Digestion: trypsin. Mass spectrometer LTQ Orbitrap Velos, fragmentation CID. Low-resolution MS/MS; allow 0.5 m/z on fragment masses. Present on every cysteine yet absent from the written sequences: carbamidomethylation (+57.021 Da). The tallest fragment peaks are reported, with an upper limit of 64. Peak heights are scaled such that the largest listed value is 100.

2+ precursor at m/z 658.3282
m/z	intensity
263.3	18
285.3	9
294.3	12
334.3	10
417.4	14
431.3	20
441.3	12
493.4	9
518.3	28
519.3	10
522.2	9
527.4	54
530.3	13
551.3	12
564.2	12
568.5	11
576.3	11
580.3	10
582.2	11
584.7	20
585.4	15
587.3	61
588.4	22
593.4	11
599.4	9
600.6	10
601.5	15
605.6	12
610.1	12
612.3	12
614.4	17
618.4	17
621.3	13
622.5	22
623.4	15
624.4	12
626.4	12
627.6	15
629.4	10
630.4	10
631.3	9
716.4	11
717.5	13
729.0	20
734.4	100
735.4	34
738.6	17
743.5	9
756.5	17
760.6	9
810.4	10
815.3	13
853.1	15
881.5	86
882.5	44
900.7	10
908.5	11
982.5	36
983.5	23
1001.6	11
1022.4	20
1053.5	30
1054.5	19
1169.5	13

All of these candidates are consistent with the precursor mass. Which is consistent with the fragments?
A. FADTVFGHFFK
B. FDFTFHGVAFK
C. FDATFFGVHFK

Answer C: FDATFFGVHFK. Matched b and y ions stand at 10 for A, 8 for B and 18 for C.

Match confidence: very high, 99%
Interpreted peaks: 294.3 = y5^2 or y2 | 334.3 = b3 | 431.3 = y3 | 441.3 = y7^2 | 527.4 = y9^2 | 530.3 = y4 | 564.2 = b5-H2O | 582.2 = b5 | 587.3 = y5 | 588.4 = y5 isotope | 734.4 = y6 | 735.4 = y6 isotope | 881.5 = y7 | 882.5 = y7 isotope | 982.5 = y8 | 983.5 = y8 isotope | 1022.4 = b9 | 1053.5 = y9 | 1054.5 = y9 isotope | 1169.5 = b10